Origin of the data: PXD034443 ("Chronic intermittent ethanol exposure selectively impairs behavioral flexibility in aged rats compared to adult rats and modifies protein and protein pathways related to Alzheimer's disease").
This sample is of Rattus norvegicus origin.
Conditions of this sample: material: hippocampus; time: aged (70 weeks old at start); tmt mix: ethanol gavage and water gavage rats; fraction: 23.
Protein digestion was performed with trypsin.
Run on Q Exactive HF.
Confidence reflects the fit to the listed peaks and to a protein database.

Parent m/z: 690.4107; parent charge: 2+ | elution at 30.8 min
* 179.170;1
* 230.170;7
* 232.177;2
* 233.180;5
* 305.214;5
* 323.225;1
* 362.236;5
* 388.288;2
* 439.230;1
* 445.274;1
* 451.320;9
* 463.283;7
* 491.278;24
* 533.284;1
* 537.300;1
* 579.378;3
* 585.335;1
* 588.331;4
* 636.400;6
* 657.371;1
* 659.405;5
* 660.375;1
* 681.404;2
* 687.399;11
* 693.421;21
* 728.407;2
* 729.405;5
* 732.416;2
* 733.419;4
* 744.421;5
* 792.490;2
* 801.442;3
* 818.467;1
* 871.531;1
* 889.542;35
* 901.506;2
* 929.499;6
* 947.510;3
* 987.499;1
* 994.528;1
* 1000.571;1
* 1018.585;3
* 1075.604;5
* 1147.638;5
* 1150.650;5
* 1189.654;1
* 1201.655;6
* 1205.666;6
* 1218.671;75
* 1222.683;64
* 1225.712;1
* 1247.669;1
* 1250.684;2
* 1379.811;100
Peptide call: (tmtpro)-GEPVGGQK(tmtpro) (confidence 0.99)
Modified residues: a TMTpro tag on the N-terminus and a TMTpro tag on K8
Chemical formula: C48[13C]14H104N12[15N]4O18
Intensity explained: 55%
Backbone bonds with an ion: 7 of 7
Measured neutral mass: 1378.807 Da
Peak labels:
tag ion: 305.214
b1+: 362.236
internal PVGGQ: 439.230
y6++: 445.274
y1+: 451.320
a2+: 463.283
b2+: 491.278
y2+: 579.378
b3+: 588.331
y3+: 636.400
a4+: 659.405
prec-H2O++: 681.404
b4+: 687.399
y4+: 693.421
b5+: 744.421
y5+: 792.490
b6+: 801.442
y6+: 889.542
a7+: 901.506
b7+: 929.499
y7-H2O+: 1000.571
y7+: 1018.585
prec+: 1379.811